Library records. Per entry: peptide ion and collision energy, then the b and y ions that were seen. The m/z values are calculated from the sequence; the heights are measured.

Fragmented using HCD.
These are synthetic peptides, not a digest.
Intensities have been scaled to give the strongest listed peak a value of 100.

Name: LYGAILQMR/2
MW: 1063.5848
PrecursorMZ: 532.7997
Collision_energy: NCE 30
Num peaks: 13
175.119 4 y(1)
277.155 12 b(2)
306.159 3 y(2)
334.176 10 b(3)
405.213 7 b(4)
434.218 7 y(3)
476.258 2 y(8)²⁺
518.297 2 b(5)
547.302 21 y(4)
660.386 18 y(5)
731.423 8 y(6)
788.445 100 y(7)
951.508 17 y(8)

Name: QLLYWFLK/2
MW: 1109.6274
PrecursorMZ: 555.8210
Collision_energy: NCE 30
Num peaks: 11
147.113 44 y(1)
242.150 18 b(2)
260.197 44 y(2)
355.234 9 b(3)
378.708 2 y(5)²⁺
407.265 47 y(3)
435.250 3 y(6)²⁺
593.345 96 y(4)
756.408 100 y(5)
869.492 90 y(6)
982.576 8 y(7)

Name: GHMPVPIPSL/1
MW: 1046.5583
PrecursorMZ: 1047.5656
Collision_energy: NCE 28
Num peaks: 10
195.088 21 b(2)
316.187 64 y(3)
326.128 74 b(3)
423.181 11 b(4)
522.249 99 b(5)
526.324 53 y(5)
722.445 48 y(7)
732.386 100 b(7)
853.485 22 y(8)
916.471 9 b(9)

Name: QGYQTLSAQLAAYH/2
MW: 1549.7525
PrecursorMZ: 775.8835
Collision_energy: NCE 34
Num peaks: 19
156.077 100 y(1)
186.087 25 b(2)
319.140 52 y(2)
349.151 47 b(3)
390.177 31 y(3)
461.214 29 y(4)
477.209 4 b(4)
574.298 16 y(5)
578.257 2 b(5)
691.341 1 b(6)
702.357 6 y(6)
773.394 11 y(7)
860.426 23 y(8)
973.510 11 y(9)
977.469 1 b(9)
1074.558 14 y(10)
1202.616 2 y(11)
1365.680 2 y(12)
1422.701 1 y(13)

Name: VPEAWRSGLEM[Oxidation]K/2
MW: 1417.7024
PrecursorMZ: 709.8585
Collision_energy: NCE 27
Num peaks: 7
294.148 14 y(2)
547.277 7 y(9)²⁺
611.798 7 y(10)²⁺
636.806 7 b(11)²⁺
660.324 100 y(11)²⁺
1125.569 21 b(10)
1222.589 7 y(10)

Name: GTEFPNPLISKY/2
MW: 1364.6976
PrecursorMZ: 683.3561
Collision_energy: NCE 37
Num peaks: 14
159.076 53 b(2)
182.081 10 y(1)
288.119 47 b(3)
310.176 39 y(2)
360.718 6 y(6)²⁺
397.208 69 y(3)
435.187 6 b(4)
466.266 10 y(8)²⁺
510.292 35 y(4)
623.376 10 y(5)
720.429 100 y(6)
834.472 12 y(7)
931.525 63 y(8)
1078.593 14 y(9)

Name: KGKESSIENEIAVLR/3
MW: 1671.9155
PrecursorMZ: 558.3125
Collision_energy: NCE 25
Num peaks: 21
175.119 9 y(1)
286.200 9 y(5)²⁺
288.203 9 y(2)
387.271 18 y(3)
407.743 9 y(7)²⁺
430.230 18 b(8)²⁺
458.309 100 y(4)
472.264 5 y(8)²⁺
487.251 14 b(9)²⁺
551.772 68 b(10)²⁺
571.393 64 y(5)
608.314 32 b(11)²⁺
643.833 9 b(12)²⁺
693.367 5 b(13)²⁺
700.435 18 y(6)
730.409 14 b(7)
772.918 9 y(14)²⁺
814.478 23 y(7)
859.452 14 b(8)
943.521 9 y(8)
1102.537 5 b(10)

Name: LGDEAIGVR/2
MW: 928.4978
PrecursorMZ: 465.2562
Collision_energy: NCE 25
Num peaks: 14
171.113 29 b(2)
175.119 8 y(1)
274.187 3 y(2)
286.140 25 b(3)
331.209 55 y(3)
380.203 2 y(7)²⁺
415.182 10 b(4)
444.293 47 y(4)
486.219 16 b(5)
515.330 54 y(5)
599.304 4 b(6)
644.373 29 y(6)
759.400 54 y(7)
816.421 100 y(8)

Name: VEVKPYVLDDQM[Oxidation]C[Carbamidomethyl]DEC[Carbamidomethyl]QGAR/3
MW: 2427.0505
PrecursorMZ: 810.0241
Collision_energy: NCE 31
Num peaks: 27
175.119 30 y(1)
229.118 93 b(2)
246.156 15 y(2)
303.178 69 y(3)
328.187 18 b(3)
408.237 3 b(7)²⁺
431.236 27 y(4)
456.282 7 b(4)
498.187 7 y(8)²⁺
522.292 7 b(9)²⁺
553.334 3 b(5)
571.705 11 y(9)²⁺
579.806 7 b(10)²⁺
591.267 51 y(5)
643.835 3 b(11)²⁺
716.398 14 b(6)
720.309 46 y(6)
815.466 48 b(7)
835.336 61 y(7)
928.550 18 b(8)
986.895 4 y(16)²⁺
995.367 100 y(8)
1043.577 13 b(9)
1142.402 23 y(9)
1158.604 13 b(10)
1286.663 6 b(11)
1385.488 3 y(11)

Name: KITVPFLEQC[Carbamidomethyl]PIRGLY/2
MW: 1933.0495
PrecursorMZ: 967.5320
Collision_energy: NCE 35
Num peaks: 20
182.081 5 y(1)
242.186 18 b(2)
343.234 19 b(3)
442.302 38 b(4)
508.288 10 y(4)
539.355 1 b(5)
718.425 24 y(6)
746.884 15 y(12)²⁺
796.419 3 y(13)²⁺
799.508 2 b(7)
876.995 3 b(15)²⁺
878.455 17 y(7)
928.550 2 b(8)
1006.514 26 y(8)
1135.556 27 y(9)
1248.641 14 y(10)
1395.709 11 y(11)
1492.762 100 y(12)
1591.830 4 y(13)
1692.878 2 y(14)

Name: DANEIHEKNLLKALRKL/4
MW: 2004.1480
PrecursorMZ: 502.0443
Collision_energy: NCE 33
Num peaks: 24
132.102 63 y(1)
187.071 37 b(2)
260.197 7 y(2)
300.713 4 y(5)²⁺
301.114 3 b(3)
364.761 16 y(6)²⁺
416.298 4 y(3)
421.303 5 y(7)²⁺
430.157 3 b(4)
477.845 4 y(8)²⁺
488.312 41 y(12)³⁺
526.007 28 y(13)³⁺
529.382 12 y(4)
534.866 8 y(9)²⁺
569.021 23 y(14)³⁺
598.914 11 y(10)²⁺
600.419 47 y(5)
607.035 100 y(15)³⁺
630.714 15 y(16)³⁺
663.435 16 y(11)²⁺
728.514 33 y(6)
731.964 37 y(12)²⁺
788.506 11 y(13)²⁺
841.598 8 y(7)

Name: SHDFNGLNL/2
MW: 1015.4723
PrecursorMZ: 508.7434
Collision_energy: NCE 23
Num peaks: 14
132.102 28 y(1)
225.098 5 b(2)
246.145 73 y(2)
329.633 5 b(6)²⁺
340.125 2 b(3)
359.229 2 y(3)
386.175 13 b(7)²⁺
416.250 1 y(4)
443.196 10 b(8)²⁺
487.194 4 b(4)
601.237 14 b(5)
658.258 65 b(6)
771.342 100 b(7)
885.385 54 b(8)